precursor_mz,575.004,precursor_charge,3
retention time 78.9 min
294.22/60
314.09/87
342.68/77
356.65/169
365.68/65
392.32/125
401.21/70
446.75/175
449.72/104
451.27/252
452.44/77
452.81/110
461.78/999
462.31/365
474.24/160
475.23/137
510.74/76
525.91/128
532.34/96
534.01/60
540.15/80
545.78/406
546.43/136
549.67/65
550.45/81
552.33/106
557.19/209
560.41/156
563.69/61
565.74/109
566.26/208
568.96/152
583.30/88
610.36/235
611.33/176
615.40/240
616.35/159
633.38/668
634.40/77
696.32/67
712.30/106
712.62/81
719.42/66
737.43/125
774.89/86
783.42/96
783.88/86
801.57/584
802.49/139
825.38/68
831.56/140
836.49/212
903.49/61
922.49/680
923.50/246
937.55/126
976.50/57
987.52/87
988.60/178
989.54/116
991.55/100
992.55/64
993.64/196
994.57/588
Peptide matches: {"[TMTpro]-LGGTPAPLTHWLR": "very high, 99%"}
Molecular formula: C74[13C]7H128N20[15N]2O19 | Calculated monoisotopic mass: 1721.9902 Da | Intensity explained: 47% | Backbone bonds with an ion: 8 of 12 | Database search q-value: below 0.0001 | Precursor neutral mass: 1721.990 Da | Residues whose order the peaks leave open: L1-G3, P5-A6, W11-L12
Annotated peaks: 401.21 (b6++), 449.72 (b7++), 461.78 (y7++), 474.24 (y3+), 532.34 (b3+), 545.78 (y9++), 611.33 (y4+), 615.40 (b4-H2O+), 633.38 (b4+), 634.40 (b4+ iso1), 712.30 (y5+), 774.89 (b12++), 783.42 (b6-H2O+), 801.57 (b6+), 802.49 (b6+ iso1), 825.38 (y6+), 922.49 (y7+), 923.50 (y7+ iso1), 976.50 (y8-NH3+), 993.64 (y8+ or b8-H2O+)

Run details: The sample derives from Streptomyces formicae. Experimental condition: material: whole-cell biomass; medium: SFM agar; time: 5 days growth. The proteins underwent trypsin digestion. Instrument used: Orbitrap Eclipse. Fragmentation used: CID. Fragments were measured at unit resolution, so match them within 0.5 m/z.